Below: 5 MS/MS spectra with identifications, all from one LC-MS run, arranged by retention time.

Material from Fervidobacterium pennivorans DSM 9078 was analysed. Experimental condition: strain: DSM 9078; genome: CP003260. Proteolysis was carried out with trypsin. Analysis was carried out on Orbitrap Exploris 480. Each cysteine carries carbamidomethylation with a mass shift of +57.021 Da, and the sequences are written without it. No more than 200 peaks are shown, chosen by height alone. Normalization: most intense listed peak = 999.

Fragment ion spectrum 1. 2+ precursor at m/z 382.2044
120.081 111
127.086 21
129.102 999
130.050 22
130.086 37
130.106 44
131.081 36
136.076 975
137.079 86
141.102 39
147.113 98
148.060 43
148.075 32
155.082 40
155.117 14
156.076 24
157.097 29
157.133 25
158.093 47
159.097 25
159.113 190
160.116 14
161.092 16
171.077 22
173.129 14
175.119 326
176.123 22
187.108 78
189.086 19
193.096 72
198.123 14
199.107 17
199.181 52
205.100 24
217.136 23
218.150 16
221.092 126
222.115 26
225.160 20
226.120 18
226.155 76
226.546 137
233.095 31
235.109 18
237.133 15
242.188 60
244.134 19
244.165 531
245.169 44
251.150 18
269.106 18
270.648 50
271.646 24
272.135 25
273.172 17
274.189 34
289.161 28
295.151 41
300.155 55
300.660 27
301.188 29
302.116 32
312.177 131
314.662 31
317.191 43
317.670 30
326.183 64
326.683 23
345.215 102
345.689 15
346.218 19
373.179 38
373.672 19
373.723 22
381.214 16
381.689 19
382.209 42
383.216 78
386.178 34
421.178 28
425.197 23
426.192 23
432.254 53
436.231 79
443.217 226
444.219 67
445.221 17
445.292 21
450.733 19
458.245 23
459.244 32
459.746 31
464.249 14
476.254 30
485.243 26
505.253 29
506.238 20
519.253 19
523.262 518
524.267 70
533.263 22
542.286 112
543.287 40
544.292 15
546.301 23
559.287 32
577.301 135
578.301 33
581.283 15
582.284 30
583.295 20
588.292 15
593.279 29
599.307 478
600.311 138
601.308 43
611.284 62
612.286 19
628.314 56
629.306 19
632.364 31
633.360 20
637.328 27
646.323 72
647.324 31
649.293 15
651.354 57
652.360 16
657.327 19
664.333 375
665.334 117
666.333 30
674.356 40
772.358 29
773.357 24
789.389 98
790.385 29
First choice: VSTMTPK (0.99)
Mass error: -0.4 ppm; Bond coverage: 6 of 6; Protein: Small ribosomal subunit protein uS12 (rpsL, H9UDA2); Protein positions: 37-43
Interpreted peaks: 129.102 = y1-18 | 130.086 = y1-17 | 130.106 = y1-18 isotope | 147.113 = y1 | 159.113 = a2 | 160.116 = a2 isotope | 187.108 = b2 | 226.155 = y2-18 | 244.165 = y2 | 245.169 = y2 isotope | 345.215 = y3 | 346.218 = y3 isotope | 421.178 = int(STMT) | 458.245 = y4-18 | 476.254 = y4 | 559.287 = y5-18 | 577.301 = y5 | 578.301 = y5 isotope | 646.323 = y6-18 | 647.324 = y6-18 isotope | 664.333 = y6 | 665.334 = y6 isotope | 666.333 = y6 2nd isotope

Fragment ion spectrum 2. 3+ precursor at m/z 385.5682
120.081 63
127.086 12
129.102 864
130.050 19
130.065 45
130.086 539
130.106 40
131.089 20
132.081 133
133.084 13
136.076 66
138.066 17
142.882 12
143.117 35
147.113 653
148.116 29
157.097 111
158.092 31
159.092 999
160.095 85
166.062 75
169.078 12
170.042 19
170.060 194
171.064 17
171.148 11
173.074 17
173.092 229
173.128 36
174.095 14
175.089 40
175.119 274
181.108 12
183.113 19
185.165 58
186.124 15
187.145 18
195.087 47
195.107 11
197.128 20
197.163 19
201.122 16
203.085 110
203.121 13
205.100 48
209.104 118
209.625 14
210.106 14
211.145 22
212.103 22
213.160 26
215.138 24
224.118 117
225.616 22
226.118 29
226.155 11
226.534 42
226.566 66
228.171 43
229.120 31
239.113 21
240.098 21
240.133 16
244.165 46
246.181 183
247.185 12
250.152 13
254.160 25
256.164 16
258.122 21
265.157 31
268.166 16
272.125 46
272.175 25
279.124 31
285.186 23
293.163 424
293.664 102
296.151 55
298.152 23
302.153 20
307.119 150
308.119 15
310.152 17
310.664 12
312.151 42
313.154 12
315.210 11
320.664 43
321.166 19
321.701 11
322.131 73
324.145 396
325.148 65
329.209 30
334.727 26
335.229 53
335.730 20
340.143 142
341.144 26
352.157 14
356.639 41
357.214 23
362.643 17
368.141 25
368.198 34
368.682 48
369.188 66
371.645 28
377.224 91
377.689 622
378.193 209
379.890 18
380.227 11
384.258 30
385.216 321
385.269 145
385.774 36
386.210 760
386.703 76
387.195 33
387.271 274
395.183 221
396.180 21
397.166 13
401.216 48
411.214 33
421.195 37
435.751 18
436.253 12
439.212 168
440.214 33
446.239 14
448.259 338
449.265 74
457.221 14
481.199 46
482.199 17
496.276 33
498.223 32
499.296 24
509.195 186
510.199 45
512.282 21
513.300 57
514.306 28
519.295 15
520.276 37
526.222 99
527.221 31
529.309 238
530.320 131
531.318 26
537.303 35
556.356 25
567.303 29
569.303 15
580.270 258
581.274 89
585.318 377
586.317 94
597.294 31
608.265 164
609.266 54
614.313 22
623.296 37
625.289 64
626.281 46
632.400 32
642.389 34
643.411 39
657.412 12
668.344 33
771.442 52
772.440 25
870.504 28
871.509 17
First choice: KGVVEIPREK (0.85)
Mass error: +0.7 ppm; Bond coverage: 6 of 9; Protein: Probable transcriptional regulatory protein Ferpe_1384 (Ferpe_1384, H9UD65); Protein positions: 137-146
Interpreted peaks: 129.102 = y1-18 | 130.086 = y1-17 | 131.089 = y1-17 isotope | 147.113 = y1 | 148.116 = y1 isotope | 186.124 = b2 | 265.157 = y4^2+ | 268.166 = b3-17 | 321.701 = y5^2+ | 379.890 = p-17^3+ | 380.227 = p-17^3+ isotope | 435.751 = y7^2+ | 436.253 = y7^2+ isotope | 496.276 = b5-17 | 512.282 = y4-17 | 513.300 = b5 | 514.306 = b5 isotope | 529.309 = y4 | 642.389 = y5 | 771.442 = y6 | 772.440 = y6 isotope | 870.504 = y7 | 871.509 = y7 isotope

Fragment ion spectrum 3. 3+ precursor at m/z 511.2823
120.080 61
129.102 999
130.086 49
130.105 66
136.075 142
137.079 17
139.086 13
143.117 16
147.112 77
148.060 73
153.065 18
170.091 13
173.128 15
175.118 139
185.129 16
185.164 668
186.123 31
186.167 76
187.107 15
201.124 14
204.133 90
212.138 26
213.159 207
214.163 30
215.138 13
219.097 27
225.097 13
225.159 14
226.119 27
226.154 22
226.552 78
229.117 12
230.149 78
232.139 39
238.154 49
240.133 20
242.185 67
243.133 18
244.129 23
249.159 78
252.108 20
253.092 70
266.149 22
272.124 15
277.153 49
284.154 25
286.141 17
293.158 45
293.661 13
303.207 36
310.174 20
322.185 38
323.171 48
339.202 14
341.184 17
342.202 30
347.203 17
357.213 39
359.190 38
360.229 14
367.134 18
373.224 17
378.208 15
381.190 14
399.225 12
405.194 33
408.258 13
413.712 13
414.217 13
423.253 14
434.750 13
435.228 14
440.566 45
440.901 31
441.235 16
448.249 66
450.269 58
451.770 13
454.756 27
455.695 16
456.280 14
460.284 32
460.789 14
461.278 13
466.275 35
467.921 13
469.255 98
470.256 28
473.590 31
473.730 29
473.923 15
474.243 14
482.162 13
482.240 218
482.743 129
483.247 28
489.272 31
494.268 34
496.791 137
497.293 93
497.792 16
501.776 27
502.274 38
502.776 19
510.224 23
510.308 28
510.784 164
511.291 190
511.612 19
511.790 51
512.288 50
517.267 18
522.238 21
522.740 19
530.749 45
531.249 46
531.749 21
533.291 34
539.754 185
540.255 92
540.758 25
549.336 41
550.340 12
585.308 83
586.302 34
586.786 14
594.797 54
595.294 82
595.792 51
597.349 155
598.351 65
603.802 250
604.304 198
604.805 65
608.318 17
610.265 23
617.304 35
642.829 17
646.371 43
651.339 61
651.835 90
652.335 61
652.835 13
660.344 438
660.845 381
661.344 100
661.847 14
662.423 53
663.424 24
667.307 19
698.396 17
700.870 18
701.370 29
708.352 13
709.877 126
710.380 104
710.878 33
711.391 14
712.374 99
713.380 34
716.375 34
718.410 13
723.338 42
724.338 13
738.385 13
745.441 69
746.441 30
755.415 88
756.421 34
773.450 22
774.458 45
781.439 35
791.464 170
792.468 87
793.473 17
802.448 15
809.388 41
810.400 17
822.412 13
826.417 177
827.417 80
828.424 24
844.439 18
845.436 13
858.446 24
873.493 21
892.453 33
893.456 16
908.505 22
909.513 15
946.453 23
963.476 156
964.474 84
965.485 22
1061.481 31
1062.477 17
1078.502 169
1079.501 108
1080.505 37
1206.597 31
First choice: LVLKDHNDKFFR (0.99)
Mass error: -3.7 ppm; Bond coverage: 11 of 11; Protein: Arginine--tRNA ligase (argS, H9UA12); Protein positions: 199-210
Interpreted peaks: 120.080 = immonium F | 175.118 = y1 | 185.164 = a2 | 186.167 = a2 isotope | 213.159 = b2 | 214.163 = b2 isotope | 225.097 = int(DH-28) | 242.185 = int(LK) | 244.129 = int(KD) | 252.108 = int(HN) | 253.092 = int(DH) | 322.185 = y2 | 357.213 = int(LKD) | 367.134 = int(DHN) | 381.190 = int(KDH) | 405.194 = y6-17^2+ | 413.712 = y6^2+ | 414.217 = y6^2+ isotope | 440.566 = y10^3+ | 440.901 = y10^3+ isotope | 441.235 = y10^3+ 2nd isotope | 456.280 = int(VLKD) | 469.255 = y3 | 470.256 = y3 isotope | 473.590 = y11^3+ | 473.730 = y7-17^2+ | 473.923 = y11^3+ isotope | 482.162 = int(DHND) | 482.240 = y7^2+ | 482.743 = y7^2+ isotope | 483.247 = y7^2+ 2nd isotope | 494.268 = int(LKDH) | 530.749 = y8-18^2+ | 531.249 = y8-18^2+ isotope | 531.749 = y8-18^2+ 2nd isotope | 539.754 = y8^2+ | 540.255 = y8^2+ isotope | 540.758 = y8^2+ 2nd isotope | 594.797 = y9-18^2+ | 595.294 = y9-17^2+ | 595.792 = y9-17^2+ isotope | 597.349 = y4 | 598.351 = y4 isotope | 603.802 = y9^2+ | 604.304 = y9^2+ isotope | 604.805 = y9^2+ 2nd isotope | 651.339 = y10-18^2+ | 651.835 = y10-17^2+ | 652.335 = y10-17^2+ isotope | 652.835 = y10-17^2+ 2nd isotope | 660.344 = y10^2+ | 660.845 = y10^2+ isotope | 661.344 = y10^2+ 2nd isotope | 661.847 = y10^2+ 3rd isotope | 700.870 = y11-18^2+ | 701.370 = y11-17^2+ | 709.877 = y11^2+ | 710.380 = y11^2+ isotope | 710.878 = y11^2+ 2nd isotope | 712.374 = y5 | 713.380 = y5 isotope | 802.448 = b7-18 | 809.388 = y6-17 | 826.417 = y6 | 827.417 = y6 isotope | 828.424 = y6 2nd isotope | 946.453 = y7-17 | 963.476 = y7 | 964.474 = y7 isotope | 965.485 = y7 2nd isotope | 1061.481 = y8-17 | 1062.477 = y8-17 isotope | 1078.502 = y8 | 1079.501 = y8 isotope | 1080.505 = y8 2nd isotope | 1206.597 = y9
Likely also present: TKEIVFVGK, 2+, precursor 510.81. Ions: 147.112 = y1 | 204.133 = y2 | 230.149 = b2 | 359.190 = b3 | 450.269 = y4 | 549.336 = y5 | 662.423 = y6 | 718.410 = b6 | 791.464 = y7

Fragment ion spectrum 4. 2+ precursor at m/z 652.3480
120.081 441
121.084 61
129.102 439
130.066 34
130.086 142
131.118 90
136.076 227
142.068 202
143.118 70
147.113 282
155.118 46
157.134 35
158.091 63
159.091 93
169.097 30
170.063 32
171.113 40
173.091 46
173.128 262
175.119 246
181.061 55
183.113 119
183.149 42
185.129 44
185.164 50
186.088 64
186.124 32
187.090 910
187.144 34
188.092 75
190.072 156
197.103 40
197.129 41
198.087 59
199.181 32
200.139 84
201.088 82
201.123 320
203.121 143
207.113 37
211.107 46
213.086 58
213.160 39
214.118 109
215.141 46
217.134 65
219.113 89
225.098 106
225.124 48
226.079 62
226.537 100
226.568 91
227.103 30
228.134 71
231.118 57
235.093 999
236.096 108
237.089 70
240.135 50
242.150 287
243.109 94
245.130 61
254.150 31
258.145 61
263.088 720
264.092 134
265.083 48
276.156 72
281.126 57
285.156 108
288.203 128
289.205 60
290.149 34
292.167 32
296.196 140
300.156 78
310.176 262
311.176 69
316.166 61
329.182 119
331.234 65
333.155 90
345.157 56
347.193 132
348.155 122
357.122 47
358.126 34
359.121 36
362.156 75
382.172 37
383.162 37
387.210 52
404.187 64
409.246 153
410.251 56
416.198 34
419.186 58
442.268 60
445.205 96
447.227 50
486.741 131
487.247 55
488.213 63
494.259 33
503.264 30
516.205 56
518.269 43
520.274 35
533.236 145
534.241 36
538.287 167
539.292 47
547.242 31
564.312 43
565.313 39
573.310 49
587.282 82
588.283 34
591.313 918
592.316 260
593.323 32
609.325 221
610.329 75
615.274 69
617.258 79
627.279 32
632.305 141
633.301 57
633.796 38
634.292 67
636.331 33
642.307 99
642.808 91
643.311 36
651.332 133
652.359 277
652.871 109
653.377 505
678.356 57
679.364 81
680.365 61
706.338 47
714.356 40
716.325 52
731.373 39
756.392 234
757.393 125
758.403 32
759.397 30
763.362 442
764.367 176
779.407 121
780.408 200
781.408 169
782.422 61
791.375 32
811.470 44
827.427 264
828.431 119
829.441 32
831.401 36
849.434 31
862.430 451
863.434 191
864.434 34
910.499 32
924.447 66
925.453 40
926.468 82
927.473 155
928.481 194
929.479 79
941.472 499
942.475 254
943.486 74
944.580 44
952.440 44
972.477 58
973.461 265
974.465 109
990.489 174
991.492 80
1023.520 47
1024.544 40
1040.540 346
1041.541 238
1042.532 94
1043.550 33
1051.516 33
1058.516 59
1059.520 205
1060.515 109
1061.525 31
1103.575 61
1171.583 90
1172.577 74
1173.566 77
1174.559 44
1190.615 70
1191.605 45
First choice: LSIQVGDPFAEK (0.99)
Mass error: -0.4 ppm; Bond coverage: 11 of 11; Protein: Phosphoribosylformylglycinamidine synthase subunit PurL (purL, H9UD59); Protein positions: 203-214
Interpreted peaks: 120.081 = immonium F | 121.084 = immonium F isotope | 129.102 = y1-18 | 130.086 = y1-17 | 147.113 = y1 | 173.128 = a2 | 183.113 = b2-18 | 201.123 = b2 | 258.145 = y2-18 | 276.156 = y2 | 285.156 = int(QVG) | 296.196 = b3-18 | 316.166 = int(PFA) | 329.182 = y3-18 | 345.157 = y6-17^2+ | 347.193 = y3 | 348.155 = int(FAE) | 442.268 = b4 | 445.205 = int(PFAE) | 486.741 = y9-18^2+ | 487.247 = y9-18^2+ isotope | 494.259 = y4 | 591.313 = y5 | 592.316 = y5 isotope | 593.323 = y5 2nd isotope | 706.338 = y6 | 763.362 = y7 | 764.367 = y7 isotope | 862.430 = y8 | 863.434 = y8 isotope | 864.434 = y8 2nd isotope | 972.477 = y9-18 | 973.461 = y9-17 | 974.465 = y9-17 isotope | 990.489 = y9 | 991.492 = y9 isotope | 1103.575 = y10 | 1190.615 = y11
Likely also present: MMVNAFAEVYK, 2+, precursor 651.81. Ions: 263.088 = b2 | 310.176 = y2 | 362.156 = b3 | 409.246 = y3 | 538.287 = y4 | 609.325 = y5 | 756.392 = y6 | 827.427 = y7 | 941.472 = y8 | 1040.540 = y9 | 1171.583 = y10

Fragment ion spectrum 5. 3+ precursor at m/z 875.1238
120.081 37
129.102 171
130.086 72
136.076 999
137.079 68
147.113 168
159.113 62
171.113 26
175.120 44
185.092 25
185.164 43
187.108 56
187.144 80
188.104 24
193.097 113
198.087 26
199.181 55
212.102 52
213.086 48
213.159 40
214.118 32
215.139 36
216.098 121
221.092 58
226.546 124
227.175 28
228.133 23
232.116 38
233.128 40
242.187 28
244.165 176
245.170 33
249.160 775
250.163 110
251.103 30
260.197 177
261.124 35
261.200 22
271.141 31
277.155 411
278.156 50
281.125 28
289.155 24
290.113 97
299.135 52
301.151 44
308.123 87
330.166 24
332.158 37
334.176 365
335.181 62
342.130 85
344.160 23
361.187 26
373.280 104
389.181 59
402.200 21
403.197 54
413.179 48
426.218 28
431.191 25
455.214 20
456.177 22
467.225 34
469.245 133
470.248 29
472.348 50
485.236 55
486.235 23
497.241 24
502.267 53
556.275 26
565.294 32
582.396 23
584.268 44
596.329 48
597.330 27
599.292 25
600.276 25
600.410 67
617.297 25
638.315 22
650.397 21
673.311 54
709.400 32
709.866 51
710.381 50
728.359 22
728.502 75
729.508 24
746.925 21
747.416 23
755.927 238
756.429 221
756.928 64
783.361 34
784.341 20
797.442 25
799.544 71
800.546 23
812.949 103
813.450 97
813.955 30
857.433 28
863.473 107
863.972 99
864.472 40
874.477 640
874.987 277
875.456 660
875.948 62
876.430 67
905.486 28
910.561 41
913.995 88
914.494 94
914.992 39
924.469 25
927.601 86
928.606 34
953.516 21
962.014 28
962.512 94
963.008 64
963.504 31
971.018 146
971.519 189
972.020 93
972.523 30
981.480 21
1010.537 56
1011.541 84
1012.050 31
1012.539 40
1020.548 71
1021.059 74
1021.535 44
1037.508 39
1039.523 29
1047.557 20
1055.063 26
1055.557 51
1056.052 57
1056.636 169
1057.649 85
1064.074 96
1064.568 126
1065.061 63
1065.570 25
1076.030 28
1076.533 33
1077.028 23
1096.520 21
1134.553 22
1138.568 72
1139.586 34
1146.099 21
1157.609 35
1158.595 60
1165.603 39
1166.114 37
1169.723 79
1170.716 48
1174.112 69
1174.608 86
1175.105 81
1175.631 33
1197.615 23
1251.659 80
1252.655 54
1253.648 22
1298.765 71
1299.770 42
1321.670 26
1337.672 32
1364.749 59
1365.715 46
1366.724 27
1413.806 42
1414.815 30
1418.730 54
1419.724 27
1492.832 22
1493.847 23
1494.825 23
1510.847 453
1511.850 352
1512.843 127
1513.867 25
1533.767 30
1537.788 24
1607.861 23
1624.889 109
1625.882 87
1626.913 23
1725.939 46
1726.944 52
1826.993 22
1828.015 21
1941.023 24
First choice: YLGYSVNTTNPDEIEQAKQVILK (0.99)
Mass error: -1.7 ppm; Bond coverage: 21 of 22; Protein: Spermidine/putrescine-binding periplasmic protein (Ferpe_1698, H9UE12); Protein positions: 178-200
Interpreted peaks: 129.102 = y1-18 | 130.086 = y1-17 | 136.076 = immonium Y | 137.079 = immonium Y isotope | 147.113 = y1 | 159.113 = int(SV-28) | 171.113 = int(LG) | 185.092 = int(PD-28) | 185.164 = int(VI-28) | 187.108 = int(SV) | 187.144 = y3^2+ | 188.104 = int(NT-28) | 193.097 = int(GY-28) | 198.087 = int(NT-18) | 199.181 = int(IL-28) | 212.102 = int(NP) | 213.086 = int(PD) | 213.159 = int(VI) | 214.118 = int(VN) | 216.098 = int(NT) | 221.092 = int(GY) | 227.175 = int(IL) | 228.133 = int(QV) | 242.187 = y2-18 | 249.160 = a2 | 250.163 = a2 isotope | 251.103 = int(YS) | 260.197 = y2 | 261.200 = y2 isotope | 277.155 = b2 | 278.156 = b2 isotope | 290.113 = int(GYS-18) | 301.151 = int(SVN) | 308.123 = int(GYS) | 334.176 = b3 | 335.181 = b3 isotope | 342.130 = int(PDE) | 373.280 = y3 | 402.200 = int(SVNT) | 431.191 = int(NTTN) | 455.214 = int(PDEI) | 469.245 = a4 | 470.248 = a4 isotope | 472.348 = y4 | 497.241 = b4 | 556.275 = a5 | 584.268 = b5 | 600.410 = y5 | 728.502 = y6 | 729.508 = y6 isotope | 746.925 = y13-18^2+ | 747.416 = y13-17^2+ | 755.927 = y13^2+ | 756.429 = y13^2+ isotope | 756.928 = y13^2+ 2nd isotope | 799.544 = y7 | 800.546 = y7 isotope | 812.949 = y14^2+ | 813.450 = y14^2+ isotope | 813.955 = y14^2+ 2nd isotope | 863.473 = y15^2+ | 863.972 = y15^2+ isotope | 864.472 = y15^2+ 2nd isotope | 905.486 = y16-17^2+ | 913.995 = y16^2+ | 914.494 = y16^2+ isotope | 914.992 = y16^2+ 2nd isotope | 927.601 = y8 | 928.606 = y8 isotope | 962.014 = y17-18^2+ | 962.512 = y17-17^2+ | 963.008 = y17-17^2+ isotope | 963.504 = y17-17^2+ 2nd isotope | 971.018 = y17^2+ | 971.519 = y17^2+ isotope | 972.020 = y17^2+ 2nd isotope | 972.523 = y17^2+ 3rd isotope | 1011.541 = y18-18^2+ | 1012.050 = y18-18^2+ isotope | 1020.548 = y18^2+ | 1055.063 = y19-18^2+ | 1055.557 = y19-17^2+ | 1056.052 = y19-17^2+ isotope | 1056.636 = y9 | 1064.074 = y19^2+ | 1064.568 = y19^2+ isotope | 1065.061 = y19^2+ 2nd isotope | 1065.570 = y19^2+ 3rd isotope | 1165.603 = y21-17^2+ | 1166.114 = y21-17^2+ isotope | 1169.723 = y10 | 1170.716 = y10 isotope | 1174.112 = y21^2+ | 1174.608 = y21^2+ isotope | 1175.105 = y21^2+ 2nd isotope | 1298.765 = y11 | 1299.770 = y11 isotope | 1413.806 = y12 | 1414.815 = y12 isotope | 1492.832 = y13-18 | 1493.847 = y13-18 isotope | 1510.847 = y13 | 1511.850 = y13 isotope | 1512.843 = y13 2nd isotope | 1607.861 = y14-17 | 1624.889 = y14 | 1625.882 = y14 isotope | 1725.939 = y15 | 1726.944 = y15 isotope | 1826.993 = y16 | 1941.023 = y17